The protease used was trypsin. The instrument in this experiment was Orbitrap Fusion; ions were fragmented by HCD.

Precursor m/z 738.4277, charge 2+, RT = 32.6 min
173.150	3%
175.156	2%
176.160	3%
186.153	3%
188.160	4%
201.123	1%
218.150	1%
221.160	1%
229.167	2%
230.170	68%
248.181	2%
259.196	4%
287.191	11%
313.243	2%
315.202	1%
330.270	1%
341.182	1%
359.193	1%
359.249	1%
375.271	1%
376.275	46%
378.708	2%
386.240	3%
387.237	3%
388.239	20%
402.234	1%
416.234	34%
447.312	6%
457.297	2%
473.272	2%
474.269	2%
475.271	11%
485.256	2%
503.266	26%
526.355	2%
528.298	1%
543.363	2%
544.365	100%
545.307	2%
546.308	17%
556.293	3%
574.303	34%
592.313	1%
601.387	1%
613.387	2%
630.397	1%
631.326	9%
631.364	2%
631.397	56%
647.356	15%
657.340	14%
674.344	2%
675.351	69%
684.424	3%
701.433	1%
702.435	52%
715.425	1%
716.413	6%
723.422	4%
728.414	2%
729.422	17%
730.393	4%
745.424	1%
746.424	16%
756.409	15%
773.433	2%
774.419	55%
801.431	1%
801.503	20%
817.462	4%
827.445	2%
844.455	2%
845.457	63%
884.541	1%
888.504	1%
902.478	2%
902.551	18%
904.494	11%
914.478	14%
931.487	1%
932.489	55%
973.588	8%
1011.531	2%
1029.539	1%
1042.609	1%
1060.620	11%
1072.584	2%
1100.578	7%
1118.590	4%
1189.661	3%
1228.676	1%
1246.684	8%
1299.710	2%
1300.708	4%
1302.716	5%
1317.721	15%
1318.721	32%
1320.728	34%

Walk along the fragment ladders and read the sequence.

The neutral mass is 1474.841 Da for the 2+ precursor at m/z 738.4277.

y ladder as read from the C-terminus, with water plus a proton (19.018) as the base:
y1 376.275: +357.257 = K(+229.16)
y2 447.312: +71.037 = A
y3 544.365: +97.053 = P
y4 631.397: +87.032 = S
y5 702.435: +71.038 = A
y6 801.503: +99.068 = V
y7 902.551: +101.048 = T
y8 973.588: +71.037 = A
y9 1060.620: +87.032 = S
y10 1189.661: +129.041 = E
Intact peptide (MH+) less the final y ion: 286.19 = G with the terminal +229.16

b series, N-terminal residue first, counted from a proton (1.007):
b1 287.191: +286.184 = G with the terminal +229.16
b2 416.234: +129.043 = E
b3 503.266: +87.032 = S
b4 574.303: +71.037 = A
b5 675.351: +101.048 = T
b6 774.419: +99.068 = V
b7 845.457: +71.038 = A
b8 932.489: +87.032 = S
b9 1029.539: +97.050 = P
b10 1100.578: +71.039 = A
Subtracting water and the last b ion from MH+: 357.26 = K(+229.16)

Match: [TMT6plex]-GESATVASPAK[TMT6plex], calculated mass 1474.840 Da.

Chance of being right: 99%
Interpreted peaks: 201.123 internal TV, 230.170 whole tag, 259.196 a1, 287.191 b1, 359.193 internal SATV, 359.249 y1-NH3, 376.275 y1, 388.239 a2, 416.234 b2, 447.312 y2, 475.271 a3, 485.256 b3-H2O, 503.266 b3, 526.355 y3-H2O, 544.365 y3, 546.308 a4, 556.293 b4-H2O, 574.303 b4, 613.387 y4-H2O, 631.397 y4, 647.356 a5, 657.340 b5-H2O, 675.351 b5, 684.424 y5-H2O, 702.435 y5, 729.422 p-H2O²⁺, 746.424 a6, 756.409 b6-H2O, 774.419 b6, 801.503 y6, 817.462 a7, 827.445 b7-H2O, 845.457 b7, 884.541 y7-H2O, 902.551 y7, 904.494 a8, 914.478 b8-H2O, 932.489 b8, 973.588 y8, 1011.531 b9-H2O, 1029.539 b9, 1042.609 y9-H2O, 1060.620 y9, 1072.584 a10, 1100.578 b10, 1189.661 y10